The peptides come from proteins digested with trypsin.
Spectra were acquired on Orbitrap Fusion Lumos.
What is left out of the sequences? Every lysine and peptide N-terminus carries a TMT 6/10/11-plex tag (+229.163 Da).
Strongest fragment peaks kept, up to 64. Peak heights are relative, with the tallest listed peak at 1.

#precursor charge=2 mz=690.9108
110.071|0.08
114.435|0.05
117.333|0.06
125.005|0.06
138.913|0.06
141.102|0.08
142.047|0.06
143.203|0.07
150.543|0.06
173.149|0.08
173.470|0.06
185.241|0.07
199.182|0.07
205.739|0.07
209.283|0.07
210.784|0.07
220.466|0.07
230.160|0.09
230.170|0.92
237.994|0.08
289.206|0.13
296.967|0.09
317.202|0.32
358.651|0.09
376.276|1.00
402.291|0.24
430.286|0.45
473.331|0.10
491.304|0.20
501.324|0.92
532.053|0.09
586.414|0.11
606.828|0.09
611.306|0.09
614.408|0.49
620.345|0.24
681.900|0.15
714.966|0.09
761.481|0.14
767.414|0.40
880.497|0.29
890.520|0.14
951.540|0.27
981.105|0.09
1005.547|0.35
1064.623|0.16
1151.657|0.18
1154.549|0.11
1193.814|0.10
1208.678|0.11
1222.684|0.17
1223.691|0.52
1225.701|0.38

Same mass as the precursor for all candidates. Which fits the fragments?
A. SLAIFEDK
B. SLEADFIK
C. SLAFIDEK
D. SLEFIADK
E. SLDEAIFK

SLAIFEDK, listed as A.

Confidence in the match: almost certain, 99%
Matched peaks: {"y(1)+": 376.276, "intact tag": 230.170, "b(3)+": 501.324, "b(4)+": 614.408, "b(2)+": 430.286, "y(4)+": 767.414, "b(7)+": 1005.547, "b(1)+": 317.202, "y(5)+": 880.497, "y(6)+": 951.540, "a(2)+": 402.291, "y(3)+": 620.345, "y(2)+": 491.304, "y(7)+": 1064.623, "precursor-H2O++": 681.900, "b(5)+": 761.481, "b(6)+": 890.520, "a(1)+": 289.206, "a(4)+": 586.414, "a(3)+": 473.331}